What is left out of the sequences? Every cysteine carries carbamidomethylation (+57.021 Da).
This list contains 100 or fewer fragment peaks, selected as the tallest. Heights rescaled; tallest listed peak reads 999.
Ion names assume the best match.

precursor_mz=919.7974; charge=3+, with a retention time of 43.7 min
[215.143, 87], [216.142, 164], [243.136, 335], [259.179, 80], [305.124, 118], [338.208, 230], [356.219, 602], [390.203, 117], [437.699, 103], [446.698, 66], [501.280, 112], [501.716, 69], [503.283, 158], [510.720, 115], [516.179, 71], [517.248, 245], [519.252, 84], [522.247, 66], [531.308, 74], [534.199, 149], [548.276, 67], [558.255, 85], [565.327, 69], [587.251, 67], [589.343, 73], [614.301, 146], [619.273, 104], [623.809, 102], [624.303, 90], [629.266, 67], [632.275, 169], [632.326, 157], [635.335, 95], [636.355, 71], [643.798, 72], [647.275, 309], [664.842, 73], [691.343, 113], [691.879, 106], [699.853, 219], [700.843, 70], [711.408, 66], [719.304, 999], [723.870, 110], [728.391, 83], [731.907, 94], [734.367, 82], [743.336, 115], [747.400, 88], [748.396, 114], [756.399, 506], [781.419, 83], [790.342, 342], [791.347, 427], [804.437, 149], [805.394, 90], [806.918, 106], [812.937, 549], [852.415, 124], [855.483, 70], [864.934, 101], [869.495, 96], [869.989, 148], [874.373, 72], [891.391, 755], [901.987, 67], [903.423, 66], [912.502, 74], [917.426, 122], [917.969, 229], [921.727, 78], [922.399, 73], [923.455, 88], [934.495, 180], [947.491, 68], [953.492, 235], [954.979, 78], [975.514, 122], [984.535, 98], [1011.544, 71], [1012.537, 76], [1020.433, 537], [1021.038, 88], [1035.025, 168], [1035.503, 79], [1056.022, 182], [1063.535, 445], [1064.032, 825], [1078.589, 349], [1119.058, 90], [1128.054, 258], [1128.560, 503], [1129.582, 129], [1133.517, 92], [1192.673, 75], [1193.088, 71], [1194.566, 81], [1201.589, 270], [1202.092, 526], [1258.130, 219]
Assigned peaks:
| m/z | ion |
|---|---|
| 243.136 | b2 |
| 338.208 | b3-H2O |
| 356.219 | b3 |
| 390.203 | internal LFE |
| 501.716 | y9-H2O++ |
| 503.283 | b4 |
| 510.720 | y9++ |
| 517.248 | y4 |
| 558.255 | y10-H2O++ |
| 589.343 | internal PHGIAI |
| 623.809 | y11++ |
| 632.275 | y5 |
| 632.326 | b5 |
| 699.853 | b13++ |
| 719.304 | y6 |
| 747.400 | b14-H2O++ |
| 756.399 | b14++ |
| 790.342 | y7 |
| 812.937 | b15++ |
| 852.415 | b7 |
| 874.373 | y8-NH3 |
| 891.391 | y8 |
| 917.969 | y17++ |
| 923.455 | b8 |
| 953.492 | y18++ |
| 975.514 | b18-H2O++ |
| 984.535 | b18++ |
| 1020.433 | y9 |
| 1035.025 | y19++ |
| 1063.535 | y20++ |
| 1064.032 | y20++ iso1 |
| 1119.058 | y21-H2O++ |
| 1128.054 | y21++ |
| 1128.560 | y21++ iso1 |
| 1133.517 | y10 |
| 1193.088 | y22-NH3++ |
| 1201.589 | y22++ |
| 1202.092 | y22++ iso1 |
| 1258.130 | y23++ |
Rank 1: EILFEGYAPHGIAILIETASDNNNR [0.99]
Mods: none; Error: -2.4 ppm; Bonds covered: 16 of 24; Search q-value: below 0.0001; Measured neutral mass: 2756.370 Da; Stretches of unproven order: E1-I2, P9-A13, N22-R25

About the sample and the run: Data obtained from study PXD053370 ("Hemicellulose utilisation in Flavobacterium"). The biological material was derived from Flavobacterium sp. F52. Sample conditions: material: whole cells; medium: minimal A medium with glucose. The proteins were cleaved with trypsin. Instrument: Orbitrap Fusion.